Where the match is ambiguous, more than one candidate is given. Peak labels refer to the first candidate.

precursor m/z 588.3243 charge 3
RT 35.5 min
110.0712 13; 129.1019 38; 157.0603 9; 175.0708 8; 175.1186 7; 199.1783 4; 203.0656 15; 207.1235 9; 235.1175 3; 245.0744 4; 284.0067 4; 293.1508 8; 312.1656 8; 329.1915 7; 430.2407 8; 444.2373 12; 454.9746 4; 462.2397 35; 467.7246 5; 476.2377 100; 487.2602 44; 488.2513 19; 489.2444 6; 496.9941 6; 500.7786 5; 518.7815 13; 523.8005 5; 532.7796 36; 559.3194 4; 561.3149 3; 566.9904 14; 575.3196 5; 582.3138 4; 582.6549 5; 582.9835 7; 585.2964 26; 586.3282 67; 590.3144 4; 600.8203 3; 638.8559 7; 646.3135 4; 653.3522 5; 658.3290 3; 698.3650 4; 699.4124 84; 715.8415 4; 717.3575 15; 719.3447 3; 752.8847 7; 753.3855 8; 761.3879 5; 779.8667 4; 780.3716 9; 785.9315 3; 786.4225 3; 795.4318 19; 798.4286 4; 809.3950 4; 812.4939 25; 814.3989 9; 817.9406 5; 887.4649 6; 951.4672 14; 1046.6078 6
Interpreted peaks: 175.1186 y1; 329.1915 y3; 430.2407 y4; 487.2602 y5; 586.3282 y6; 699.4124 y7; 812.4939 y8; 1046.6078 y10; 523.8005 y10(2+); 559.3194 y11(2+); 761.3879 y14(2+); 817.9406 y15(2+); 646.3135 b5; 717.3575 b6; 951.4672 b8; 476.2377 b8(2+); 532.7796 b9(2+); 638.8559 b11(2+); 312.1656 y3-NH3; 752.8847 y14-NH3(2+); 785.9315 y15-CH4SO(2+); 887.4649 b8-CH4SO; 467.7246 b8-NH3(2+); 566.9904 p-CH4SO(3+); 582.3138 p-H2O(3+); 582.6549 p-NH3(3+); 207.1235 internal PH-CO; 235.1175 internal PH; 110.0712 Imm-H; 753.3855 y14-NH3(2+) isotope
Call: KLQM[+15.9949]EAPHIIVGTPGR
Conf.: firm, 99%
Elemental formula: C77H131N23O22S; Intensity explained: 63%; Taxon: Homo sapiens; Neutral mass: 1761.951 Da

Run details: Organism(s): Homo sapiens. Fragment ions were generated by HCD.